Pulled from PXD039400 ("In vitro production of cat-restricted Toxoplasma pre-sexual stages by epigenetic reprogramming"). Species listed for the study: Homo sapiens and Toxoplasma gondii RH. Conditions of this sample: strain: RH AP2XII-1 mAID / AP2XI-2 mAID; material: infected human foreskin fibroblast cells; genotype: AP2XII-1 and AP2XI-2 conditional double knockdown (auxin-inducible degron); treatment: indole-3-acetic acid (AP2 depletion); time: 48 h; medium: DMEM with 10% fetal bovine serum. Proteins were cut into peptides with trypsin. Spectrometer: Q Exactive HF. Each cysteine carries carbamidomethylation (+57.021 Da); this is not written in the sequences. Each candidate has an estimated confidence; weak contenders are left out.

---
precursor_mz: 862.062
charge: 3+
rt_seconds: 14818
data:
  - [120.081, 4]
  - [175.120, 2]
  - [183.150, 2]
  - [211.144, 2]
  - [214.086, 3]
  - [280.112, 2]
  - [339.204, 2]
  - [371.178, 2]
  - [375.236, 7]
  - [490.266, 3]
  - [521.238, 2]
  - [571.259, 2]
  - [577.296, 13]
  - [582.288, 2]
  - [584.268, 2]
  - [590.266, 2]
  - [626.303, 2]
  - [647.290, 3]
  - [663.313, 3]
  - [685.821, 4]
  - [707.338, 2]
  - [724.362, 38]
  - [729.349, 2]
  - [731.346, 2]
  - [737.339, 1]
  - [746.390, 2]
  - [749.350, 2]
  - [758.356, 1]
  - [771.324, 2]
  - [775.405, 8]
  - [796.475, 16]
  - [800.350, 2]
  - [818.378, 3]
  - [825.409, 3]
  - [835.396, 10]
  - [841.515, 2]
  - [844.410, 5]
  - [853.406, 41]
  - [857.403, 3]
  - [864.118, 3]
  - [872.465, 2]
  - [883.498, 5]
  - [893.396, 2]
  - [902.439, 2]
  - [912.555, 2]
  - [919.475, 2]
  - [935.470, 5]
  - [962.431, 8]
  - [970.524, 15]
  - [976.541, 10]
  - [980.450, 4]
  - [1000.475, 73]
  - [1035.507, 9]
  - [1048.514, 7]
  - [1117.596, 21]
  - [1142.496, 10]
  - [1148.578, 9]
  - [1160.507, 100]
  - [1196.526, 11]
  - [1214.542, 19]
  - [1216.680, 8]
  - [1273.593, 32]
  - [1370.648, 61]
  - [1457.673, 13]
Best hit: EKDAGTFSGSFSPLCFEFSDSLR
Confidence: 99%
Calculated monoisotopic mass: 2583.1588 Da
Matched intensity: 74%
Bond coverage: 14 of 22
Organism: Toxoplasma gondii
Order taken from the database: E1-F7, S8-G9, S21-L22
Assigned peaks:
y1 175.120
y3 375.236
y4 490.266
y5 577.296
y6 724.362
y7 853.406
y8 1000.475
y9 1160.507
y10 1273.593
y11 1370.648
y11²⁺ 685.821
y12 1457.673
y12²⁺ 729.349
b7 749.350
b9 893.396
b10 980.450
b12 1214.542
y6-NH3 707.338
y7-H2O 835.396
y9-H2O 1142.496
b6-H2O 584.268
b7-H2O 731.346
b8-H2O 818.378
b10-H2O 962.431
b12-H2O 1196.526
b13-H2O²⁺ 647.290
int. PL-CO 183.150
int. PL 211.144
int. PLC 371.178
immonium F 120.081